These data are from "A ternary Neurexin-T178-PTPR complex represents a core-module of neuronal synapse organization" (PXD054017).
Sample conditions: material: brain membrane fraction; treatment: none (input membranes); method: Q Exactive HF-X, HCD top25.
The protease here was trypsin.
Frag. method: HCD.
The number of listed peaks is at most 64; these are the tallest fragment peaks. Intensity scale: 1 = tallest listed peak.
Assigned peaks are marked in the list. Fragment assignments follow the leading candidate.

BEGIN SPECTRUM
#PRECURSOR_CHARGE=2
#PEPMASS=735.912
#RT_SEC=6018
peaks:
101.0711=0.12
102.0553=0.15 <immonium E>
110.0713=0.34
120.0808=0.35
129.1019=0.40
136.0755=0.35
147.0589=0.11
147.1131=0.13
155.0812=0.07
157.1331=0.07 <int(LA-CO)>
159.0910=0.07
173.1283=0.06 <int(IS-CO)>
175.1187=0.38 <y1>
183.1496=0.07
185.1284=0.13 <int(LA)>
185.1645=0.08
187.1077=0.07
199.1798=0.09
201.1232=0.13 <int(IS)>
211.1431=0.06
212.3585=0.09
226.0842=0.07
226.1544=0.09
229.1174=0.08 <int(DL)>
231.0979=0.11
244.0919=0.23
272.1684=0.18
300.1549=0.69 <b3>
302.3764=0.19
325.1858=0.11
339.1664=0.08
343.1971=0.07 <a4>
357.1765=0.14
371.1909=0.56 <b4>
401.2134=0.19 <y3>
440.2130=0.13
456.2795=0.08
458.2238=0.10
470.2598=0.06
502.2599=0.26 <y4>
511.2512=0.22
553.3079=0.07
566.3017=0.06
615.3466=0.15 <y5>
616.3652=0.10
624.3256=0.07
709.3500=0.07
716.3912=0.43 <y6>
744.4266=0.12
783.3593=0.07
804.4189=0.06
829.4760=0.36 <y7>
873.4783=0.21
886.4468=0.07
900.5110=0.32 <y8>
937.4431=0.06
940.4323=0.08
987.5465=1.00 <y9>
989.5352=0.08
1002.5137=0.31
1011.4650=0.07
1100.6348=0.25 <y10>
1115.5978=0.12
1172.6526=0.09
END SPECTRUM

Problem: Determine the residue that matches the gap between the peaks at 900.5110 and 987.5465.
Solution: The gap comes to 87.0355. The residue that fits is serine (S), residue mass 87.0320.

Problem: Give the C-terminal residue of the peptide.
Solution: Arginine, R.

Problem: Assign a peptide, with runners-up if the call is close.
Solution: ADLAISAITITPER (confident)

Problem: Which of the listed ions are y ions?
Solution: y1, y3, y4, y5, y6, y7, y8, y9 and y10.

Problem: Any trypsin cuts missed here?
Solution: There are none.

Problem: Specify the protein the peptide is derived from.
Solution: Glutamate receptor ionotropic, delta-1 (Grid1, Q61627, Mus musculus), residues 513 to 526 (shared; other genes: 1).